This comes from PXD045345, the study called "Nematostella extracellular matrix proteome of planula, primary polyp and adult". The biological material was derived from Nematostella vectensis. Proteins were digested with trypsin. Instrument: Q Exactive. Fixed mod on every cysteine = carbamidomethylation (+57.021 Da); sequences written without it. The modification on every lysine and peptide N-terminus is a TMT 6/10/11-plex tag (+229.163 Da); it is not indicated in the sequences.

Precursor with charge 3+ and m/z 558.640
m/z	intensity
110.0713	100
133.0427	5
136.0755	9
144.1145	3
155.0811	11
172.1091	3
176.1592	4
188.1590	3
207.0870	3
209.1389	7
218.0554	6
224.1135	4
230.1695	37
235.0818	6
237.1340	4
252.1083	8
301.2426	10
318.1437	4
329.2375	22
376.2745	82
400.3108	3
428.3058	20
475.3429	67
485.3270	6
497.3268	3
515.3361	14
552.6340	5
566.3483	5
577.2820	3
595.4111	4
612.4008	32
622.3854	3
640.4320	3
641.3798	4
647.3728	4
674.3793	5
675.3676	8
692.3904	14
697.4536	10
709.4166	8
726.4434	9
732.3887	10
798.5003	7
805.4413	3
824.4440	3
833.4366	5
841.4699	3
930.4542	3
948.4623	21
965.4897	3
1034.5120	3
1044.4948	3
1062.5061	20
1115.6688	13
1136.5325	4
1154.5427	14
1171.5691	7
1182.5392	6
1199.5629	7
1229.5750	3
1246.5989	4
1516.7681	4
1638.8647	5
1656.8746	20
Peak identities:
- y1, 376.2745
- y2, 475.3429
- y3, 612.4008
- y4, 726.4434
- y5, 841.4699
- y9, 1246.5989
- b1, 329.2375
- b2, 428.3058
- b3, 515.3361
- b4, 675.3676
- b5, 732.3887
- b6, 833.4366
- b7, 948.4623
- b8, 1062.5061
- b9, 1199.5629
- y4-NH3, 709.4166
- y5-NH3, 824.4440
- y9-NH3, 1229.5750
- b3-H2O, 497.3268
- b7-H2O, 930.4542
- b8-H2O, 1044.4948
- b9-NH3, 1182.5392
- a1, 301.2426
- a2, 400.3108
- a4, 647.3728
- a6, 805.4413
- a8, 1034.5120
- a9, 1171.5691
- precursor-H2O(3+), 552.6340
- internal HV-CO, 209.1389
- internal NH-CO, 224.1135
- internal HV, 237.1340
- internal NH, 252.1083
- H immonium, 110.0713
- C(cam) immonium, 133.0427
- whole tag, 230.1695
Match: VVSCGTDNHVK
Certainty: very high, 99%
Modifications: only the fixed ones
Chemical formula: C65[13C]8H122N18[15N]2O22S
Cleavages seen: 10 of 10
Source protein: CARD domain-containing protein (NEMVEDRAFT_v1g160179, A7RLM8)
Protein's organism: Nematostella vectensis
Stretches of unproven order: none